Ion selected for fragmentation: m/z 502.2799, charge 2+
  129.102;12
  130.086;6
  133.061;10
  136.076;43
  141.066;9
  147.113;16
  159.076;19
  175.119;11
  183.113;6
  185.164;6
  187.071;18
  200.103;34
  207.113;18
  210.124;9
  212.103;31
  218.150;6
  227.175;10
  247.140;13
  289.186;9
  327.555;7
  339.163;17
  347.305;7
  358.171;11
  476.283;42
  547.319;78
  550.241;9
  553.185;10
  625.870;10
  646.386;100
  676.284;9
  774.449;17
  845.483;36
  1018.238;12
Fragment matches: 175.119 = y1, 476.283 = y4, 547.319 = y5, 646.386 = y6, 774.449 = y7, 845.483 = y8, 159.076 = b2, 358.171 = b4, 141.066 = b2-H2O, 212.103 = b3-H2O, 200.103 = internal AQ
Proposed peptide: ASAQVATLSR (99%)
Mods: none | Formula: C41H74N14O15 | Calculated mass: 1002.5458 Da | Mass error: -0.6 ppm | Protein match: Multidrug ABC transporter ATP-binding protein (THSYN_04150, A0A2K8U5B7) | Residues: 126-135 | Species: Candidatus Thiodictyon | Neutral mass: 1002.545 Da | Stretches of unproven order: A1-S2, T7-S9

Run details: organism=Candidatus Thiodictyon syntrophicum str. Cad16. Sample conditions: strain: Cad16T; genome: GCA_002813775.1; material: cells from in situ dialysis bag culture; medium: autotrophic Pfennig's medium II; setting: Lake Cadagno chemocline, in situ. Protein digestion was performed with trypsin. Spectra were acquired by HCD fragmentation; the instrument was Q Exactive.